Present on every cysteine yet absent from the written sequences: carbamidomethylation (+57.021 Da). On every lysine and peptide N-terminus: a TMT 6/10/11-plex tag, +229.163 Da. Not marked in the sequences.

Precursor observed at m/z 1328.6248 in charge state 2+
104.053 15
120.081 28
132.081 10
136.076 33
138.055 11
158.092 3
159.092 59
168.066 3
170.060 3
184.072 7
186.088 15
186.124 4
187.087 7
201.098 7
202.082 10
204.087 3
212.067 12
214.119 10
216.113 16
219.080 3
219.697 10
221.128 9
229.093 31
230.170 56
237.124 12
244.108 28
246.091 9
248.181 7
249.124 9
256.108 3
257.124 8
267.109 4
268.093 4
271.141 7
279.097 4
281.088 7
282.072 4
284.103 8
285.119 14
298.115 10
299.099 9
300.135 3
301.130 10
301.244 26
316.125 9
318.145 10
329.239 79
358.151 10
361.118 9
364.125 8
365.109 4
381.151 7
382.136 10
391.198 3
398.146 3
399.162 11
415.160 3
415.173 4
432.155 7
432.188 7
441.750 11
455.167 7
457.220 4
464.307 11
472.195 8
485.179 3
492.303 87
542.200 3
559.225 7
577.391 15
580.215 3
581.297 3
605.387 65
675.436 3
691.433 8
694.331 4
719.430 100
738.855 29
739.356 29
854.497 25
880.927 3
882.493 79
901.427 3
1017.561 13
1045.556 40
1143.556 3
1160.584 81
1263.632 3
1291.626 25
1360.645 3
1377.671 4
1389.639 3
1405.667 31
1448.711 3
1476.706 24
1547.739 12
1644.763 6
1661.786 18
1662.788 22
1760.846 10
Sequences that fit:
- VYINYYDMNAANVGWNNSTFA (confidence 0.99)
Modified residues: only the fixed ones | Mass error: +3.1 ppm | Share of listed intensity explained: 80% | Cleavages seen: 14 of 20 | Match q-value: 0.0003 | Source protein: Macrophage migration inhibitory factor (MIF, P14174) | Position in protein: 95-115 | Taxon: Homo sapiens
Peak identities: Imm-M at 104.053; Imm-F at 120.081; Imm-Y at 136.076; internal NA-CO at 158.092; Imm-W at 159.092; internal NS-H2O at 184.072; internal NA at 186.088; internal NV-CO at 186.124; internal NN-CO at 201.098; internal NS at 202.082; internal NV at 214.119; internal GW-CO at 216.113; internal TF-CO at 221.128; internal NN at 229.093; cleaved tag at 230.170; y2+ at 237.124; internal GW at 244.108; internal MN at 246.091; internal TF at 249.124; internal NAA at 257.124; internal NVG at 271.141; internal YD at 279.097; internal NNS-H2O at 298.115; internal WN at 301.130; a1+ at 301.244; internal NNS at 316.125; b1+ at 329.239; internal GWN at 358.151; internal DMN at 361.118; internal YIN at 391.198; internal WNN at 415.173; internal DMNA at 432.155; internal NVGW at 457.220; a2+ at 464.307; internal GWNN at 472.195; b2+ at 492.303; a3+ at 577.391; b3+ at 605.387; a4+ at 691.433; b4+ at 719.430; a5+ at 854.497; b5+ at 882.493; a6+ at 1017.561; b6+ at 1045.556; b7-NH3+ at 1143.556; b7+ at 1160.584; a8+ at 1263.632; b8+ at 1291.626; a9+ at 1377.671; b9+ at 1405.667; a10+ at 1448.711; b10+ at 1476.706; b11+ at 1547.739; b12-NH3+ at 1644.763; b12+ at 1661.786; b12+ 13C at 1662.788; b13+ at 1760.846

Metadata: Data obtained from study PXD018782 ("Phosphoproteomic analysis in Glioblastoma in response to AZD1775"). The biological material was derived from Homo sapiens. Proteolytic enzyme: trypsin. The method of fragmentation was HCD.